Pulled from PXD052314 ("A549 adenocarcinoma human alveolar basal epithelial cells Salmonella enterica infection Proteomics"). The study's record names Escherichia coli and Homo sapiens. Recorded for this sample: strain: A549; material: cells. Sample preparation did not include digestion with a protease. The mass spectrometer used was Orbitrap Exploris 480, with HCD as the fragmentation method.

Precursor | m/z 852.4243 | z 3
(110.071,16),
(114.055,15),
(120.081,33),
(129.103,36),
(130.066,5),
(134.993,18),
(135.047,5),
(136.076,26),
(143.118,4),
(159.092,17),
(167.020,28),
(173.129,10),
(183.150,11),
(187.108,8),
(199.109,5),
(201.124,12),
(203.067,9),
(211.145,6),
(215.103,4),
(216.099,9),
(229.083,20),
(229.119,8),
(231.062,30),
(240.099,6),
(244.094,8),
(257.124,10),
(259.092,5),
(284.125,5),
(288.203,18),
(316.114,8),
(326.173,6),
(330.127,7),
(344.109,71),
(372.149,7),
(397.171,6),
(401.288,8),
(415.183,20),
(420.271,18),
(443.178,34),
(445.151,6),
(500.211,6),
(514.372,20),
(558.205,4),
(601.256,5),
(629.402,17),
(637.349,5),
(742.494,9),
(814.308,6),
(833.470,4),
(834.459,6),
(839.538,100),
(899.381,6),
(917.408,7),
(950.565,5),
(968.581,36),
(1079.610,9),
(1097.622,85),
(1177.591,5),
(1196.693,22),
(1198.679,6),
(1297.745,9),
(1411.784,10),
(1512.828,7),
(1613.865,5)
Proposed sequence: [+42.0106]-ADDVDQQQTTNTVEEPLDLIRL
Confidence: 99%
Theoretical neutral mass: 2554.2399 Da
Precursor error: +4.4 ppm
Explained intensity: 71%
Cleavages seen: 17 of 21
From protein: U6 snRNA-associated Sm-like protein LSm3 (LSM3, P62310)
Position in protein: 2-23
Stretches of unproven order: P16-L17, R21-L22
Peaks accounted for: 114.06 -> b(1), 173.13 -> TV-CO internal, 183.15 -> PL-CO internal, 187.11 -> DV-CO internal, 201.12 -> TV internal, 203.07 -> DD-CO internal, 211.15 -> PL internal, 215.10 -> DV internal, 216.10 -> TN internal, 229.08 -> b(2), 229.12 -> VE internal, 231.06 -> DD internal, 244.09 -> DQ internal, 257.12 -> QQ internal, 259.09 -> EE internal, 288.20 -> y(2), 316.11 -> a(3), 326.17 -> PLD internal, 344.11 -> b(3), 372.15 -> DQQ internal, 401.29 -> y(3), 415.18 -> a(4), 420.27 -> y(7)^2, 443.18 -> b(4), 500.21 -> DQQQ internal, 514.37 -> y(4), 558.21 -> b(5), 629.40 -> y(5), 839.54 -> y(7), 950.57 -> y(8)-H2O, 968.58 -> y(8), 1079.61 -> y(9)-H2O, 1097.62 -> y(9), 1196.69 -> y(10), 1297.75 -> y(11), 1411.78 -> y(12), 1512.83 -> y(13), 1613.87 -> y(14)